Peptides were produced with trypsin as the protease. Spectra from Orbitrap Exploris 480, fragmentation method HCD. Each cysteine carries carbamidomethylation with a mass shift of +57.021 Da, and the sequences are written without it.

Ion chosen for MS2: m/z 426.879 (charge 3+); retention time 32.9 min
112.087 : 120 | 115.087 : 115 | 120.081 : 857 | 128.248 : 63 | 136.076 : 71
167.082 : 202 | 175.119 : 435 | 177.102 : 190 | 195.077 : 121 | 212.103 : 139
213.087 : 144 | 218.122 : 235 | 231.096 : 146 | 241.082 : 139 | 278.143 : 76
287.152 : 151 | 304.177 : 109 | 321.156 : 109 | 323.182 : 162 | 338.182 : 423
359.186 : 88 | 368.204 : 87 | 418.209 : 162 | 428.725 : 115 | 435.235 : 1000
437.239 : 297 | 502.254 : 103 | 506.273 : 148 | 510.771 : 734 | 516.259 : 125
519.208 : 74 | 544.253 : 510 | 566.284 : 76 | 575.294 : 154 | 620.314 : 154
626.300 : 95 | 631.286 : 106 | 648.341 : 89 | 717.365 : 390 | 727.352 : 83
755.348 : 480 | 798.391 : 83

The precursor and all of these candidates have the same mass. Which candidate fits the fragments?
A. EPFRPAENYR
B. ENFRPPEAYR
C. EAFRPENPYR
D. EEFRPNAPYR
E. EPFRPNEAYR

D fits best.

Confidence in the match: firm
Identified fragments: y1 at 175.119 | y2 at 338.182 | y3 at 435.235 | y3++ at 218.122 | y4 at 506.273 | y5 at 620.314 | y6 at 717.365 | y6++ at 359.186 | y7++ at 437.239 | y8++ at 510.771 | y9++ at 575.294 | y2-NH3 at 321.156 | y3-NH3 at 418.209 | y7-NH3++ at 428.725 | y8-NH3++ at 502.254 | y9-H2O++ at 566.284 | b2-H2O at 241.082 | b4-H2O at 544.253 | b6-H2O at 755.348 | a2 at 231.096 | internal-PN at 212.103 | internal-FR at 304.177 | internal-RPN at 368.204 | Imm-R-NH3 at 112.087 | Imm-F at 120.081 | Imm-Y at 136.076